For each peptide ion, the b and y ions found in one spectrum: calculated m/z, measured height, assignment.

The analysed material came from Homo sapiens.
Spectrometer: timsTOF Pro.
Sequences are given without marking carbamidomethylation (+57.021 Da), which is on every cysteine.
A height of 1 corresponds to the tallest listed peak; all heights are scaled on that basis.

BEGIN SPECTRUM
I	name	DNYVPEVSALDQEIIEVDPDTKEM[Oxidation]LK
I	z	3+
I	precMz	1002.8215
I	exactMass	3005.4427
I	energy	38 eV
230.077, 0.09 [b2]
393.140, 1.00 [b3]
489.252, 0.28 [y8²⁺]
492.209, 0.72 [b4]
718.304, 0.32 [b6]
765.417, 0.26 [y6]
959.969, 0.35 [y16²⁺]
977.497, 0.17 [y8]
1016.511, 0.23 [y17²⁺]
1052.030, 0.51 [y18²⁺]
1095.546, 0.30 [y19²⁺]
1191.593, 0.33 [y10]
1258.128, 0.67 [y22²⁺]
1307.662, 0.18 [y23²⁺]
1320.635, 0.11 [y11]
END SPECTRUM

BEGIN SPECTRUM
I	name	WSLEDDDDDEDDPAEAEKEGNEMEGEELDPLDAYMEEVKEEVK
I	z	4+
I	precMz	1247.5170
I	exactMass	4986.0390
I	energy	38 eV
631.272, 0.89 [b5]
677.832, 0.77 [y11²⁺]
746.299, 0.83 [b6]
1083.512, 0.83 [y18²⁺]
1091.380, 0.55 [b9]
1120.555, 0.58 [y9]
1252.970, 1.00 [b22²⁺]
END SPECTRUM

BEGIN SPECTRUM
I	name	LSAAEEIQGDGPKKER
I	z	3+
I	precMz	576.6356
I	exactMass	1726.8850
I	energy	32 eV
272.160, 0.42 [b3]
432.257, 0.39 [y3]
472.240, 0.14 [b5]
507.770, 0.23 [y9²⁺]
564.312, 0.94 [y10²⁺]
601.283, 0.23 [b6]
628.833, 0.05 [y11²⁺]
693.355, 1.00 [y12²⁺]
712.873, 0.20 [b14²⁺]
714.367, 0.21 [b7]
714.426, 0.78 [y6]
728.873, 0.77 [y13²⁺]
764.392, 0.56 [y14²⁺]
807.908, 0.40 [y15²⁺]
829.453, 0.36 [y7]
886.474, 0.47 [y8]
1014.533, 0.37 [y9]
1127.617, 0.18 [y10]
1256.659, 0.14 [y11]
1527.776, 0.04 [y14]
END SPECTRUM

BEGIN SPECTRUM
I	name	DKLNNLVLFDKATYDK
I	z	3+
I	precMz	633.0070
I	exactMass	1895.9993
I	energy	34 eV
357.213, 0.77 [b3]
471.256, 0.32 [b4]
494.243, 0.57 [y8²⁺]
526.251, 0.30 [y4]
550.785, 0.28 [y9²⁺]
585.299, 0.49 [b5]
597.288, 0.64 [y5]
600.319, 0.52 [y10²⁺]
698.383, 0.53 [b6]
725.383, 0.57 [y6]
770.904, 0.54 [y13²⁺]
797.452, 0.37 [b7]
827.446, 1.00 [y14²⁺]
840.410, 0.43 [y7]
910.536, 0.30 [b8]
987.478, 0.30 [y8]
1100.562, 0.43 [y9]
1199.631, 0.53 [y10]
END SPECTRUM

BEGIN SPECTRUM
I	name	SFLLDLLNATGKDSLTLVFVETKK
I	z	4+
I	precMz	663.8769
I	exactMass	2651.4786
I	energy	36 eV
235.108, 0.53 [b2]
376.221, 0.63 [y6²⁺]
376.255, 0.28 [y3]
505.298, 0.64 [y4]
576.303, 0.67 [b5]
604.366, 1.00 [y5]
689.387, 0.49 [b6]
751.435, 0.47 [y6]
782.951, 0.85 [y14²⁺]
802.471, 0.61 [b7]
833.475, 0.86 [y15²⁺]
850.503, 0.99 [y7]
926.015, 0.56 [y17²⁺]
963.587, 0.49 [y8]
982.557, 0.55 [y18²⁺]
1064.635, 0.39 [y9]
1145.620, 0.38 [b11]
1379.778, 0.54 [y12]
1388.742, 0.07 [b13]
1475.774, 0.39 [b14]
END SPECTRUM

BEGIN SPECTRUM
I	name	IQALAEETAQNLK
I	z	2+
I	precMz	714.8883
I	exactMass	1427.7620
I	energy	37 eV
242.150, 1.00 [b2]
313.187, 0.75 [b3]
502.298, 0.39 [y4]
674.383, 0.50 [y6]
803.426, 0.73 [y7]
1003.505, 0.37 [y9]
1055.537, 0.59 [b10]
1187.627, 0.29 [y11]
END SPECTRUM

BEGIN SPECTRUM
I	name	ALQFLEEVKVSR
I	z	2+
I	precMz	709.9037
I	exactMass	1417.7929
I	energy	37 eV
313.187, 0.45 [b3]
460.255, 0.77 [b4]
573.340, 0.43 [b5]
588.383, 0.55 [y5]
702.382, 1.00 [b6]
717.425, 0.57 [y6]
846.468, 0.54 [y7]
959.552, 0.62 [y8]
1106.620, 0.24 [y9]
END SPECTRUM